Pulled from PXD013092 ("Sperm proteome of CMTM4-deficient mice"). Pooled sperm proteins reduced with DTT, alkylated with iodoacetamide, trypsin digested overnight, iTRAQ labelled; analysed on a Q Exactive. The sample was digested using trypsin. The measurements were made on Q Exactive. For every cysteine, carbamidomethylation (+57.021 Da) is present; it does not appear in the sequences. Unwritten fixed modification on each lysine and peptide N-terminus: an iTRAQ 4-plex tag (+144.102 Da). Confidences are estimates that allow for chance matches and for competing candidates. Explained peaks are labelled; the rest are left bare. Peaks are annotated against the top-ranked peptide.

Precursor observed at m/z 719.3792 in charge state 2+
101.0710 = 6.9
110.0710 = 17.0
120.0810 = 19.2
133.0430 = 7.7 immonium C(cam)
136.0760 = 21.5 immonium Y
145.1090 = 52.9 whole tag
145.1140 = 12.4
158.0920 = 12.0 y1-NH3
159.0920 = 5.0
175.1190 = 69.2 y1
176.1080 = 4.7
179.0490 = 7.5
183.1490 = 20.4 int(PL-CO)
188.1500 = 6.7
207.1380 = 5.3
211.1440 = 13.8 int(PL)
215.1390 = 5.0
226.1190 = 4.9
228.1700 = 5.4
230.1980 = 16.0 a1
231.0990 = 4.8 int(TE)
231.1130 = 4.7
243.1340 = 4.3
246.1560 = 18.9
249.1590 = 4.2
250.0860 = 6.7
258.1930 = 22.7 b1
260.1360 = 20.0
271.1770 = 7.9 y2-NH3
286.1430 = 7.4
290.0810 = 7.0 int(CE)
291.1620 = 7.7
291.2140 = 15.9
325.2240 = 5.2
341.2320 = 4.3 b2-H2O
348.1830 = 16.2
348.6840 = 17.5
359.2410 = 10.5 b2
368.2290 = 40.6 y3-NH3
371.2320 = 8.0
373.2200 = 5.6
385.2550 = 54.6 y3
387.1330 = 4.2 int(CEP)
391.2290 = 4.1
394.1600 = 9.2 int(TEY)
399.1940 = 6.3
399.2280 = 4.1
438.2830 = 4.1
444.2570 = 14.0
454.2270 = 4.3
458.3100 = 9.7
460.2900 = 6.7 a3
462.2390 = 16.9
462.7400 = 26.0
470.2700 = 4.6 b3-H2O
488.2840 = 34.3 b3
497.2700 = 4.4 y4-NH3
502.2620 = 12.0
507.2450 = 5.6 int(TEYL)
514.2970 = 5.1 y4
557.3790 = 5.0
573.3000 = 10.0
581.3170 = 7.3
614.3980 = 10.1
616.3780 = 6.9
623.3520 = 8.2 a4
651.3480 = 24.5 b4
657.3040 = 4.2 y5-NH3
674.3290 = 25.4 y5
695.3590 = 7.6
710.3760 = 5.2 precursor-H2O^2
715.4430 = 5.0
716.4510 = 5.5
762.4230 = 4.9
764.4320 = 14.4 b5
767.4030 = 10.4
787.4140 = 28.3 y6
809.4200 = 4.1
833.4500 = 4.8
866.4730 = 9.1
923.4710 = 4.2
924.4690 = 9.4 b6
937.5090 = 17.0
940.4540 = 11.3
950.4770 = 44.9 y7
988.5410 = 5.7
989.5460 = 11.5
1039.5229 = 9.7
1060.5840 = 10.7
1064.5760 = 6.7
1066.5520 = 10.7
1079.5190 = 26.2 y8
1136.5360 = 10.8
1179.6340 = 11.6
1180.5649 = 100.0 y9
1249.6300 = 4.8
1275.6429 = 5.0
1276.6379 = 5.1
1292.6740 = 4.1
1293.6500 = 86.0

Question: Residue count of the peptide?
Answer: 10 residues long.

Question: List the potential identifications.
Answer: ITEYLCEPLR (high)

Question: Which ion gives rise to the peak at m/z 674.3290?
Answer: m/z 674.3290 represents y5, namely the last 5 residues (CEPLR), charge 1+.

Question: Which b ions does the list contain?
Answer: b1, b2, b3, b4, b5 and b6.

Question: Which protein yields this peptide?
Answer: AP-1 complex subunit beta-1 (Ap1b1, O35643), residues 118 to 127 (not unique: other genes encoding it, 1).